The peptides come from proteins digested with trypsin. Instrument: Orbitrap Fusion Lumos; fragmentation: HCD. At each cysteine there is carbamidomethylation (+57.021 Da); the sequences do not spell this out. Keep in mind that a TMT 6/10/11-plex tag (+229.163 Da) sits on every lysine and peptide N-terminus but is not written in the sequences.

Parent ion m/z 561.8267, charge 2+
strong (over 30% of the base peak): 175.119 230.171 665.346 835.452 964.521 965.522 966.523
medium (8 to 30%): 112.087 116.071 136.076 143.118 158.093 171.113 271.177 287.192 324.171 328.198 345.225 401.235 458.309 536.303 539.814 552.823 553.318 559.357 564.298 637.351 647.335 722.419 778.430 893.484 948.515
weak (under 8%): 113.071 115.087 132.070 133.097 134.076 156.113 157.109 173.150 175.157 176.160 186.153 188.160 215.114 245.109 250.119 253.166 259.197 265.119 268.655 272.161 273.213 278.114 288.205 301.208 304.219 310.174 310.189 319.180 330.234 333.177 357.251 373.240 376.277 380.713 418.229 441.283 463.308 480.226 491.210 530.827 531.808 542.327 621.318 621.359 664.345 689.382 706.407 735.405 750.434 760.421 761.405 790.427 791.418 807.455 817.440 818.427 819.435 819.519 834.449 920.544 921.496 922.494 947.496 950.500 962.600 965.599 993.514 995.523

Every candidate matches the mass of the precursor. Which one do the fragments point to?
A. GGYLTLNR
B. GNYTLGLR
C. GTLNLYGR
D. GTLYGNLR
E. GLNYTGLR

Option B.

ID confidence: high, 99%
Ions assigned: 175.119 -> y1, 288.205 -> y2, 345.225 -> y3, 458.309 -> y4, 559.357 -> y5, 722.419 -> y6, 287.192 -> b1, 401.235 -> b2, 564.298 -> b3, 665.346 -> b4, 778.430 -> b5, 835.452 -> b6, 157.109 -> y1-H2O, 158.093 -> y1-NH3, 271.177 -> y2-NH3, 328.198 -> y3-NH3, 441.283 -> y4-NH3, 542.327 -> y5-NH3, 819.435 -> y7-NH3, 647.335 -> b4-H2O, 760.421 -> b5-H2O, 761.405 -> b5-NH3, 817.440 -> b6-H2O, 818.427 -> b6-NH3, 259.197 -> a1, 373.240 -> a2, 536.303 -> a3, 637.351 -> a4, 750.434 -> a5, 807.455 -> a6, 552.823 -> prec-H2O++, 553.318 -> prec-NH3++, 143.118 -> int. LG-CO, 171.113 -> int. LG, 250.119 -> int. NY-CO, 265.119 -> int. YT, 272.161 -> int. TLG, 278.114 -> int. NY, 112.087 -> imm R-NH3, 136.076 -> imm Y, 230.171 -> tag ion